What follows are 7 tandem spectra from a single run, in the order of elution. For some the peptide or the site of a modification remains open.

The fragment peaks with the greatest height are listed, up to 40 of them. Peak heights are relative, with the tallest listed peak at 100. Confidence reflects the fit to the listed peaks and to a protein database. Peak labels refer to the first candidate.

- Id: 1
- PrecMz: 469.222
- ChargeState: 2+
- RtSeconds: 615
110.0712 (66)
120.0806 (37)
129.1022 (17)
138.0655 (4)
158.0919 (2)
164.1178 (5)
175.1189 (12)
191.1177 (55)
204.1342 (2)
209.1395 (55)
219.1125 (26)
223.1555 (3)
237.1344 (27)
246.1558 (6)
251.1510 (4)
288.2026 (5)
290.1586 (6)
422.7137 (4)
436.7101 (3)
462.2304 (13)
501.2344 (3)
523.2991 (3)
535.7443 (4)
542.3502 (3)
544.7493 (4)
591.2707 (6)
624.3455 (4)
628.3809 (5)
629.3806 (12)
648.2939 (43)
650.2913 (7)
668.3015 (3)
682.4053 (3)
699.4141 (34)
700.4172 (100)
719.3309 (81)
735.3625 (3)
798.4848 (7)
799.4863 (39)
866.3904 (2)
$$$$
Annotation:
120.0806	imm(F)
158.0919	y1-NH3
175.1189	y1
191.1177	a2
219.1125	b2
246.1558	y2
462.2304	y4
591.2707	y5
648.2939	y6
719.3309	y7
Shortlist:
1. AFAGESEAR (confident, 99%)
Modified residues: none | Species: Akkermansia muciniphila | Precursor neutral mass: 936.429 Da

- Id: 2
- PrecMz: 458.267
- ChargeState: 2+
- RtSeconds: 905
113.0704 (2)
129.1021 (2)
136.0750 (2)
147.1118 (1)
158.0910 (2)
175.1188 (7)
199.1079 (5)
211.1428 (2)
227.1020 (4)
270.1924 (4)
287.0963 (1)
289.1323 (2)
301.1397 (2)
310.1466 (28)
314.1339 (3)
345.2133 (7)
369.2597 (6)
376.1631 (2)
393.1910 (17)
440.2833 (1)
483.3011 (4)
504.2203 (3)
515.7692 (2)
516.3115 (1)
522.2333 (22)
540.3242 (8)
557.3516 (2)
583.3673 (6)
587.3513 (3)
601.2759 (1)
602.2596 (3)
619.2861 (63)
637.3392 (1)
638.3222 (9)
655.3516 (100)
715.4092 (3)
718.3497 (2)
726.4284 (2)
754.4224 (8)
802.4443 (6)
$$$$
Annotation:
158.0910	y1-NH3
175.1188	y1
516.3115	y4
587.3513	y5
715.4092	y6
802.4443	y7
Shortlist:
1. ISQAVELR (fairly confident, 90%)
Modified residues: none | Species: Akkermansia muciniphila | Precursor neutral mass: 914.519 Da
Looks chimeric with: RIVNGDVPESMR (3+, m/z 458.24): b2 270.1924, b3 369.2597, y3 393.1910, b4 483.3011, y4 522.2333, b5 540.3242, y5 619.2861, b6 655.3516, y6 718.3497, b7 754.4224

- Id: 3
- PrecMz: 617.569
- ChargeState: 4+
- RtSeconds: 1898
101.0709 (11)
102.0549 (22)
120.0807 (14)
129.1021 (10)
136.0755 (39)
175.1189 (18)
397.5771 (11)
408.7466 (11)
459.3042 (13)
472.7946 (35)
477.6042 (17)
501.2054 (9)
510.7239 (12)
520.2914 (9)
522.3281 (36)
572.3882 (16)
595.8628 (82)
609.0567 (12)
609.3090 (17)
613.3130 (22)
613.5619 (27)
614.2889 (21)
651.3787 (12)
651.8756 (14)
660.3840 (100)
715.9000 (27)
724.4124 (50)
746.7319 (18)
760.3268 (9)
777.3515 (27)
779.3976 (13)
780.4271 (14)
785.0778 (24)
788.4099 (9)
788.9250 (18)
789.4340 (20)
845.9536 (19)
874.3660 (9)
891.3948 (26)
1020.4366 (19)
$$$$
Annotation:
101.0709	imm(Q)
102.0549	imm(E)
120.0807	imm(F)
136.0755	imm(Y)
175.1189	y1
397.5771	y9+++
408.7466	y6++
472.7946	y7++
501.2054	b4
510.7239	b8++
522.3281	y8++
595.8628	y9++
613.3130	parent-NH3++++
613.5619	parent-NH3++++ 13C
614.2889	b5
651.3787	y10-H2O++
651.8756	y10-NH3++
660.3840	y10++
715.9000	y11-NH3++
724.4124	y11++
746.7319	y17+++
760.3268	b6-NH3
777.3515	b6
780.4271	y12-NH3++
785.0778	y18+++
845.9536	y13++
874.3660	b7-NH3
891.3948	b7
1020.4366	b8
Shortlist:
1. NDDRLYNEQEFVKIMQLRR (confident, 99%)
Modified residues: none | Species: Akkermansia muciniphila | Precursor neutral mass: 2466.247 Da

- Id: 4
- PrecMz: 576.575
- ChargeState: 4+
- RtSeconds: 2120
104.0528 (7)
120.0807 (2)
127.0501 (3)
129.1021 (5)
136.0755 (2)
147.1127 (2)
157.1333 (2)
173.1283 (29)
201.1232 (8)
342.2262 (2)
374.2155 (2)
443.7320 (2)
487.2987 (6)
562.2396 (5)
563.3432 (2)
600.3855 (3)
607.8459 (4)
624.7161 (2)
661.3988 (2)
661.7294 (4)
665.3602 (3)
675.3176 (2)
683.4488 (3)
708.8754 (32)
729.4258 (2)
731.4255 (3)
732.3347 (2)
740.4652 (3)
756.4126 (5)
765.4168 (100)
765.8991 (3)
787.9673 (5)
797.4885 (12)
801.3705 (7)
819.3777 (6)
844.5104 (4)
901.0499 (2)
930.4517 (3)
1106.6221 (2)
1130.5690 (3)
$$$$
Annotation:
104.0528	imm(M)
120.0807	imm(F)
129.1021	y1-H2O
147.1127	y1
563.3432	y14+++
624.7161	y16+++
731.4255	y12++
787.9673	y13++
844.5104	y14++
901.0499	y15++
1106.6221	y9
Shortlist:
1. GDMQALLLNKINDEFVKVKK (fairly confident, 90%)
Modified residues: none | Species: Akkermansia muciniphila | Precursor neutral mass: 2302.271 Da
Looks chimeric with: HGGFYLGSIGGPAAILAK (3+, m/z 576.99): b5 562.2396, y7 683.4488, y8 740.4652, y9 797.4885, b8 819.3777

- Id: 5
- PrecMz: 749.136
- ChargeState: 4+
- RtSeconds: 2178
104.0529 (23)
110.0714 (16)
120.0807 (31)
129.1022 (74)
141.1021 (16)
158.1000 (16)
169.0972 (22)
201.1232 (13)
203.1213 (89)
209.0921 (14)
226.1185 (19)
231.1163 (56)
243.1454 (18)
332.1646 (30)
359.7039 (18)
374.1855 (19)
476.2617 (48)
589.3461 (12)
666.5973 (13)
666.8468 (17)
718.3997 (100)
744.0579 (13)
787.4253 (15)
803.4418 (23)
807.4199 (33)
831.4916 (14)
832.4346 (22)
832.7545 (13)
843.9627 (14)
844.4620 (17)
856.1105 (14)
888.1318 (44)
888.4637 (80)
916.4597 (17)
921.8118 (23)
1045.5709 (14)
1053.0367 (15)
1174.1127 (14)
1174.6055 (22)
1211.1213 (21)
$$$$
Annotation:
104.0529	imm(M)
120.0807	imm(F)
129.1022	y1-H2O
141.1021	internal-PA-CO
169.0972	internal-PA
201.1232	internal-VT
203.1213	a2
231.1163	b2
243.1454	y2-H2O
332.1646	b3
359.7039	y6++
718.3997	y6
787.4253	y14++
831.4916	y7
843.9627	y15++
844.4620	y15++ 13C
888.1318	y24+++
888.4637	y24+++ 13C
921.8118	y25+++
1045.5709	y9
1174.1127	y21++
1174.6055	y21++ 13C
Shortlist:
1. MVTPAFSDCINKLGVDEKDVIPFGRNK (fairly confident, 90%)
Modified residues: none | Species: Akkermansia muciniphila | Precursor neutral mass: 2992.515 Da

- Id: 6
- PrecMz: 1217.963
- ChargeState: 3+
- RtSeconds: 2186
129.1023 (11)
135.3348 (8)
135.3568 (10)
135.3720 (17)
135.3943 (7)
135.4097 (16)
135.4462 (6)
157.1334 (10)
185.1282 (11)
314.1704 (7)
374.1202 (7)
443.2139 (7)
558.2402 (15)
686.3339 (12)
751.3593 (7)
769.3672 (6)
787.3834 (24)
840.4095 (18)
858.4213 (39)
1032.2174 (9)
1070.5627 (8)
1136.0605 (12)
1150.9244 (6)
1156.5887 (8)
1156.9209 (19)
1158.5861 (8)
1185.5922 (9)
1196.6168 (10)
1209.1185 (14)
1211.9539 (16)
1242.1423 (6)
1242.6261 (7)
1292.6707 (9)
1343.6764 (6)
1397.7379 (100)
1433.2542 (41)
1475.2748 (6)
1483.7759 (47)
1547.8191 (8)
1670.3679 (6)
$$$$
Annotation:
157.1334	a2
185.1282	b2
314.1704	b3
374.1202	internal-EED
443.2139	b4
558.2402	b5
686.3339	b6
769.3672	b7-H2O
787.3834	b7
840.4095	b8-H2O
858.4213	b8
1136.0605	y19++
1156.5887	y30+++
1156.9209	y30+++ 13C
1158.5861	y9
1185.5922	y20++
1211.9539	parent-H2O+++
1242.1423	y21++
1292.6707	y22++
1397.7379	y24++
1433.2542	y25++
1475.2748	y26-NH3++
1483.7759	y26++
1547.8191	y27++
Shortlist:
1. ALEEDKTAPITLVATQEVNGRQEPFITYTFNR (fairly confident, 90%)
Modified residues: none | Species: Akkermansia muciniphila | Precursor neutral mass: 3650.867 Da

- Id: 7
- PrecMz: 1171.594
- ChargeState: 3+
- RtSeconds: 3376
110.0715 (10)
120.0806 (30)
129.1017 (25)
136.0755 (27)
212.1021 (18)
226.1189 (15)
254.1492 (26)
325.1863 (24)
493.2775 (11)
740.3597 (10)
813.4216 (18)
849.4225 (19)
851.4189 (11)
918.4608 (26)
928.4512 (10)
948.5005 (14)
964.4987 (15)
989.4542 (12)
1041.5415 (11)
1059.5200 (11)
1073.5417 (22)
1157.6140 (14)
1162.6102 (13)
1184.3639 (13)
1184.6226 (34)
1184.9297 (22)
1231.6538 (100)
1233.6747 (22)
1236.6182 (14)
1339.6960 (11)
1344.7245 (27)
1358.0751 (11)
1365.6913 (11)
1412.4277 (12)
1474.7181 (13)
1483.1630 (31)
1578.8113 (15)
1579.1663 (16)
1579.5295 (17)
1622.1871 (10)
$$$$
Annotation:
120.0806	imm(F)
136.0755	imm(Y)
740.3597	b13++
851.4189	y7
964.4987	y8
1073.5417	b9
1231.6538	y11
1236.6182	b10
1344.7245	y12
Shortlist:
1. TTLEQRMNVYGADFAGVDSLLPAVLMTEMIAR (tentative, 60%)
Precursor neutral mass: 3511.760 Da

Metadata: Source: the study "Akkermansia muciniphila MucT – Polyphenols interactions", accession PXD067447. The sample originates from Akkermansia muciniphila ATCC BAA-835. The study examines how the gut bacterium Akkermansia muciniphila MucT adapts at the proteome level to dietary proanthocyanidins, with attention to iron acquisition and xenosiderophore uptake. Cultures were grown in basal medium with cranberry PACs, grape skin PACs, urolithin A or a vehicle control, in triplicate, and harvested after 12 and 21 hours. The protein sample was treated with trypsin for digestion. Acquisition details: instrument Orbitrap Exploris 480, fragmentation HCD.